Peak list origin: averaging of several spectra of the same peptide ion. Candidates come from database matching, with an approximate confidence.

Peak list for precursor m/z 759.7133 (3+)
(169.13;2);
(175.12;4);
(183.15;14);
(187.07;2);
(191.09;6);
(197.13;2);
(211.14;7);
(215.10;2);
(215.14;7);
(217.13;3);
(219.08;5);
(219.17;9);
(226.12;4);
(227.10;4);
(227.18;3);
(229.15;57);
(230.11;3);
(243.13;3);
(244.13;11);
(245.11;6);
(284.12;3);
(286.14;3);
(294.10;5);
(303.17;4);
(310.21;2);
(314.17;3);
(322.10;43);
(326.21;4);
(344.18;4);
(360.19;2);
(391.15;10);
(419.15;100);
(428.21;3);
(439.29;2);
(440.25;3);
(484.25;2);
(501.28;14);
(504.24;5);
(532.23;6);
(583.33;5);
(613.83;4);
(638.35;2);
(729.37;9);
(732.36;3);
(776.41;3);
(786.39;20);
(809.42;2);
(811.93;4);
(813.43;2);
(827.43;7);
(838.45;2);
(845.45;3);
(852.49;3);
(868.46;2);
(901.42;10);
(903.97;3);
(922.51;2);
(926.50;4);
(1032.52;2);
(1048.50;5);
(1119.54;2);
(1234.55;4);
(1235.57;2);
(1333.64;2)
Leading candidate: SMVDSVLLVVDAFDGPMPQTR 0.99
Chemical formula: C99H161N25O32S2; Theoretical neutral mass: 2276.1181 Da; Order not shown by the fragments: S1-M2, V3-L7, P16-M17, P18-T20
Interpreted peaks:
m/z 175.12: y1
m/z 501.28: y4
m/z 729.37: y6
m/z 786.39: y7
m/z 901.42: y8
m/z 1048.50: y9
m/z 1119.54: y10
m/z 1234.55: y11
m/z 219.08: b2
m/z 732.36: b7
m/z 845.45: b8
m/z 484.25: y4-NH3
m/z 827.43: b8-H2O
m/z 926.50: b9-H2O
m/z 191.09: a2
m/z 286.14: int(VDA)
m/z 314.17: int(VVD)
m/z 1235.57: y11+i

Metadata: Sample origin: Escherichia coli. Tandem mass spectra were obtained by HCD.